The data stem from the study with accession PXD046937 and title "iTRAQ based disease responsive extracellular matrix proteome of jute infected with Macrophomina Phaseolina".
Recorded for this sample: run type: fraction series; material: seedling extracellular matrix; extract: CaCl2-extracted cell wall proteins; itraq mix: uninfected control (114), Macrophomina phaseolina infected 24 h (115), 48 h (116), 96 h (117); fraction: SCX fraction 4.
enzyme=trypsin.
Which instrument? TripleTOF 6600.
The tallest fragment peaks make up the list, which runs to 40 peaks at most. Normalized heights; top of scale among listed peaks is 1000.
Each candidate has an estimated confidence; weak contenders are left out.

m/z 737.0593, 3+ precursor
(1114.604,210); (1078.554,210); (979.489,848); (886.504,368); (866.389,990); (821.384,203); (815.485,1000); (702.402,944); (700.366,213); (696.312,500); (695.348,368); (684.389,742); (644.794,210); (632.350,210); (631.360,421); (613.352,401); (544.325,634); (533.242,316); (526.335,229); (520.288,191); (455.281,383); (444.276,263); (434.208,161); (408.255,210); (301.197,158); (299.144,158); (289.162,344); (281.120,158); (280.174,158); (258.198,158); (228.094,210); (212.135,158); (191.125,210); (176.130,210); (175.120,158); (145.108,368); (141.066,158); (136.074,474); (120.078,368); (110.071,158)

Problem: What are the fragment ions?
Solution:
815.485: b7
866.389: y7
702.402: b6
979.489: y8
684.389: b6-H2O
544.325: b4
696.312: y5
136.074: immonium Y
631.360: b5
613.352: b5-H2O
455.281: b3-H2O
886.504: b8
289.162: y2
533.242: y4
1078.554: y9
1114.604: b11-NH3
175.120: y1
258.198: b1

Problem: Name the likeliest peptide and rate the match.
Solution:
  (+144.10)-LNTASAIASGTVLGIYEDNR: very strong

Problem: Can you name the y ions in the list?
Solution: y1, y2, y4, y5, y7, y8 and y9.